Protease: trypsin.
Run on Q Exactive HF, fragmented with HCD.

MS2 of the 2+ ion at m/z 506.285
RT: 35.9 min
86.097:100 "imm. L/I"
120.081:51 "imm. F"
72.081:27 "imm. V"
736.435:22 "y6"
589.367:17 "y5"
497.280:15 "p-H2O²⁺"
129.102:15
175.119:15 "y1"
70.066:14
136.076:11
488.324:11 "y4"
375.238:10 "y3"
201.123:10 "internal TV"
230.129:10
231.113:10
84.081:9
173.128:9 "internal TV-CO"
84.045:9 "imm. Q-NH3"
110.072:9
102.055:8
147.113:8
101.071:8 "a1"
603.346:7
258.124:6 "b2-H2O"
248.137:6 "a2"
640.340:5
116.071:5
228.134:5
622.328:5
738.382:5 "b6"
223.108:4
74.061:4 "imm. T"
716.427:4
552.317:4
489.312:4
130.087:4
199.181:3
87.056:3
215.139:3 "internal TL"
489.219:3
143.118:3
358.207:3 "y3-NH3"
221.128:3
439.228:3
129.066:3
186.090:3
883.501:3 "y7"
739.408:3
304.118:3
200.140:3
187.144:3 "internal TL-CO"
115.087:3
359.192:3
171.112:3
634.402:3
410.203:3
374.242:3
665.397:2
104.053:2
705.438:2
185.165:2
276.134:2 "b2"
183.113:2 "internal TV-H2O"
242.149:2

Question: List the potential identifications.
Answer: QFFTLTVR, high

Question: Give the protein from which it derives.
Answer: Uncharacterized protein (PMEA_00028557, A0AAU9VZM7, Pocillopora meandrina), residues 1773 to 1780.

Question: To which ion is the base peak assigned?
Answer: For m/z 86.097, the assignment is imm. L/I: the immonium ion of leucine or isoleucine.

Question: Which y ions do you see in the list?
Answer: y1, y3, y4, y5, y6 and y7.